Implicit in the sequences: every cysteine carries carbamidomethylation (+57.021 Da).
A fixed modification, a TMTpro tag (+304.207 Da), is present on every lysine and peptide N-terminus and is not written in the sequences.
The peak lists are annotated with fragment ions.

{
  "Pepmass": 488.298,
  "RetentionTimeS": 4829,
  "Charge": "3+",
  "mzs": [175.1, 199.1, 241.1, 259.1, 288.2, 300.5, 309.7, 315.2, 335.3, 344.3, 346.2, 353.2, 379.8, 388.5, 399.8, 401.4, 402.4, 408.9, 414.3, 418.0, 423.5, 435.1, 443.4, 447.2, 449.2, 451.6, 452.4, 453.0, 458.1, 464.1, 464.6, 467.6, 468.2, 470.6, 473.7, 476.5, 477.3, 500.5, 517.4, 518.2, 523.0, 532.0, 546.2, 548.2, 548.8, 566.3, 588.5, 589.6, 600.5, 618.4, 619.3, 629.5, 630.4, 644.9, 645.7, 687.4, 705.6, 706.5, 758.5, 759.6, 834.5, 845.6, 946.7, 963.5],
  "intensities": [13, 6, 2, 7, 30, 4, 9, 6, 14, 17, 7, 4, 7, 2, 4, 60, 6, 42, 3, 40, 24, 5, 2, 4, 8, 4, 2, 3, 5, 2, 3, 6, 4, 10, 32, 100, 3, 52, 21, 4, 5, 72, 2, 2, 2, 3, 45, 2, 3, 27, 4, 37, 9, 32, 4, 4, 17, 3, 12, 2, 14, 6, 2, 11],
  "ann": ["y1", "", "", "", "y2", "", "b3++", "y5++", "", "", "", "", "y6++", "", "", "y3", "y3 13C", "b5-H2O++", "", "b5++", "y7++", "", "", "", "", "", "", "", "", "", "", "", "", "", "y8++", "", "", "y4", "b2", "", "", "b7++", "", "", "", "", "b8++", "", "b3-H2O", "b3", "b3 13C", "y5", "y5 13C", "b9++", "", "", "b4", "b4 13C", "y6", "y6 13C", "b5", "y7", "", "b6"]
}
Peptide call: IVTSEEVIIR, 0.99
PTMs: only the fixed ones
Monoisotopic mass: 1461.8727 Da
Intensity explained: 71%
Bonds covered: 8 of 9
Protein match: Neuroplastin (Nptn, P97300)
Protein positions: 150-159
Protein's organism: Mus musculus

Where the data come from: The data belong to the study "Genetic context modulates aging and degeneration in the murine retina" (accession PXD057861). Sample: Mus musculus. The sample: material: retina; mixed conditions: nine mouse strains at 4, 12 and 18 months, both sexes, plus pooled carrier channel. Enzyme used for proteolysis: trypsin. Mass spectrometer Orbitrap Eclipse, fragmentation CID. Fragment m/z values are accurate only to about 0.5.